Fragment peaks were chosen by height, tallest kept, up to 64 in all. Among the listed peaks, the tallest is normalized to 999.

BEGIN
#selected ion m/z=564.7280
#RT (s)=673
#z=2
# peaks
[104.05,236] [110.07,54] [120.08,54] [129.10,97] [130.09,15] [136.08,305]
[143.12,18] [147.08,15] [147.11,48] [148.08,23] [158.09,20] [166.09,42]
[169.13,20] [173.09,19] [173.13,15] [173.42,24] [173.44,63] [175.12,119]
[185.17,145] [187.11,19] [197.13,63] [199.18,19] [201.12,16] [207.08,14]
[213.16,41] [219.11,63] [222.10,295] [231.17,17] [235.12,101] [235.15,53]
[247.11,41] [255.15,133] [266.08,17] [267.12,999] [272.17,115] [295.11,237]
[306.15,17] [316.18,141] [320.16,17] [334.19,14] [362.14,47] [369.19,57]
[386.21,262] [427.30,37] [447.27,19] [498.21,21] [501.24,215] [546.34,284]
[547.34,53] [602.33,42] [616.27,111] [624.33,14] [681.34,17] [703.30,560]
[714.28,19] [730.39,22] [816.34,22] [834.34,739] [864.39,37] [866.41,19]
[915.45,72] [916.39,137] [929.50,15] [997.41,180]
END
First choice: MYMSDDNPR - 0.99
Modifications: none
Monoisotopic mass: 1127.4376 Da
Mass error: +3.4 ppm
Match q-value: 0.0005
Source protein: LL-diaminopimelate aminotransferase, chloroplastic (DAP, Q93ZN9)
Location: 277-285
Taxon: Arabidopsis thaliana
Observed mass: 1127.441 Da
Labelled peaks: y1 +R at 175.12; y2 +P at 272.17; y3 +N at 386.21; y4 +D at 501.24; y5 +D at 616.27; y6 +S at 703.30; y7 +M at 834.34; y8 +Y at 997.41; b2 +MY at 295.11; y1-NH3 at 158.09; y2-NH3 at 255.15; y3-NH3 at 369.19; y7-H2O at 816.34; a2 at 267.12; Imm-M at 104.05; Imm-Y at 136.08

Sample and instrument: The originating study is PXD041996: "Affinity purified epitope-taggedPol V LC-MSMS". The sample was sourced from Arabidopsis thaliana. Recorded for this sample: strain: T87 cell line; material: cultured cells; genotype: stably expressing 3xFLAG-10xHis-NRPE1 and GFP; extract: anti-FLAG affinity purified Pol V complex; medium: JPL3 medium. enzyme=trypsin. Setup: Q Exactive, HCD.